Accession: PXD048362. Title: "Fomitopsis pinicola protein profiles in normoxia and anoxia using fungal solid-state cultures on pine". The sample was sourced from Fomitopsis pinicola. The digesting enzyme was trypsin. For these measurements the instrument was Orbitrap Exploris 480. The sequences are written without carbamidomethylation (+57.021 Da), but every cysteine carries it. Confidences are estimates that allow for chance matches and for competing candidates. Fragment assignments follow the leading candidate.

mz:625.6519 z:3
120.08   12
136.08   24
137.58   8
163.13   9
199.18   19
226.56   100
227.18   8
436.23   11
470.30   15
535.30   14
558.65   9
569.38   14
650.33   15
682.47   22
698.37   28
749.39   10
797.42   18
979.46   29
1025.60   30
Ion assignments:
ion	m/z
F immonium	120.08
Y immonium	136.08
y4	436.23
y5	535.30
b7	650.33
y6	698.37
b8	749.39
y7	797.42
b10	979.46
Sequence: EGHAAALVDDVVYVFGGR (fairly high, 90%)
Formula: C84H127N23O26 | Calculated mass: 1873.9323 Da | Mass error: +0.9 ppm | Matched intensity: 41% | Backbone bonds with an ion: 7 of 17 | From protein: Tip elongation aberrant protein 1 (FOMPIDRAFT_1114932, S8EL50) | Position in protein: 311-328 | Measured neutral mass: 1873.934 Da | Order not fixed by the main ion series: E1-L7, F15-R18